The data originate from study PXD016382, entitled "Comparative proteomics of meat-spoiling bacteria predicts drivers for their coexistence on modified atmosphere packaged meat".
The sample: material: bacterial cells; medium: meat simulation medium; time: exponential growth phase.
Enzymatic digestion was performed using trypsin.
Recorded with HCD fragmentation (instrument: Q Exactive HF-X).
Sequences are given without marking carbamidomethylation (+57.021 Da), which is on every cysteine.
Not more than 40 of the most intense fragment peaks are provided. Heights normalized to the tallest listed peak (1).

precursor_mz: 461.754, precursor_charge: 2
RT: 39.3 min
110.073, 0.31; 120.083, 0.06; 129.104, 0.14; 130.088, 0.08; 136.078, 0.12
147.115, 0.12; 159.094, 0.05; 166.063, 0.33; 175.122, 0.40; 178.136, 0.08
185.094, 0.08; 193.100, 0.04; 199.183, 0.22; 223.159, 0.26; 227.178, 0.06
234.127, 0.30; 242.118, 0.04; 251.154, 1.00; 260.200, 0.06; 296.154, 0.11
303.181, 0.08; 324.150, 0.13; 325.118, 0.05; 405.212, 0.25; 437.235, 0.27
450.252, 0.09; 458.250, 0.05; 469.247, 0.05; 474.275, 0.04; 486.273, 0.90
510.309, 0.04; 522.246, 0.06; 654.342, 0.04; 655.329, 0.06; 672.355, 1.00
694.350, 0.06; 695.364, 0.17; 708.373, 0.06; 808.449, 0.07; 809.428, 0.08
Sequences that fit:
1) LHWPVDR (probable)
Chemical formula: C43H63N13O10; Calculated monoisotopic mass: 921.4821 Da; Intensity explained: 65%; Backbone bonds with an ion: 4 of 6; Measured neutral mass: 921.493 Da; Order not shown by the fragments: P4-D6
Peaks accounted for: Imm-H 110.073, Imm-W 159.094, y1 175.122, a2 223.159, b2 251.154, int HW-CO 296.154, int HW 324.150, y6^2 405.212, b3 437.235, y4-NH3 469.247, y4 486.273, y5-H2O 654.342, y5-NH3 655.329, y5 672.355